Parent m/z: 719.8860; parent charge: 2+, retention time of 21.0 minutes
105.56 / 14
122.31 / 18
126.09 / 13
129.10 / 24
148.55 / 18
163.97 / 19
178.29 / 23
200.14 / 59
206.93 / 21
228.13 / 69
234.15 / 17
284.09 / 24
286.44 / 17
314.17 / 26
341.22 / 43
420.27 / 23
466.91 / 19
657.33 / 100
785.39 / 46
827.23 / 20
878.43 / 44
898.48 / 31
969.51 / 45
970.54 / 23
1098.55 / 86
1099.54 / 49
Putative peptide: NLIEAIQPQEQR
Match confidence: very high
PTMs: none; Elemental formula: C61H103N19O21; Mass error: -0.1 ppm; Backbone bonds with an ion: 6 of 11; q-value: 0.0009; Order not fixed by the main ion series: N1-L2, P8-R12
Marked peaks: y5 = 657.33, y6 = 785.39, y7 = 898.48, y8 = 969.51, y9 = 1098.55, b2 = 228.13, b3 = 341.22, a2 = 200.14, int(IEA) = 314.17

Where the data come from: Sample origin: Xenopus laevis. Sample conditions: material: egg extract replicating chromatin; fraction: band 06. Digestion protease: trypsin. Mass spectrometer: Orbitrap Fusion Lumos.